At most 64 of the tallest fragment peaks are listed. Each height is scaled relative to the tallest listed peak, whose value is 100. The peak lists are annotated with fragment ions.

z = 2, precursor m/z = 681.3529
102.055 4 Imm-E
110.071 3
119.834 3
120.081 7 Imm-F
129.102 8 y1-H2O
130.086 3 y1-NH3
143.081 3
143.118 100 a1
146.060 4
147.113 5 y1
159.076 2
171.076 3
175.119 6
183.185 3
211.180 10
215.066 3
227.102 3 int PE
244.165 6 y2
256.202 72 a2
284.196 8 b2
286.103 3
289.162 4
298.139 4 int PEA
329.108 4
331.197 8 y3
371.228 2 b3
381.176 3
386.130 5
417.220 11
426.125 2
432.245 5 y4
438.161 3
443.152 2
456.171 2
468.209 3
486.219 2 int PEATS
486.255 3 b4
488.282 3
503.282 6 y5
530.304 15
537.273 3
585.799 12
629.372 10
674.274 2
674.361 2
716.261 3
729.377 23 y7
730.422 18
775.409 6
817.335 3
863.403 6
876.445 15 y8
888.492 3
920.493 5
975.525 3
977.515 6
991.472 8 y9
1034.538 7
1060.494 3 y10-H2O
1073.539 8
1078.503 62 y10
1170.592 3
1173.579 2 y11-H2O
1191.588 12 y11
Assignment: (cam)-LISDFPEATSPK
Confidence: favoured
Measured neutral mass: 1360.691 Da

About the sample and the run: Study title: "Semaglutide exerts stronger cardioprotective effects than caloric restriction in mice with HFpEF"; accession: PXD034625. The origin of the sample is Mus musculus. Conditions of this sample: material: blood plasma. Digestion protease: trypsin. Fragmentation mode: HCD.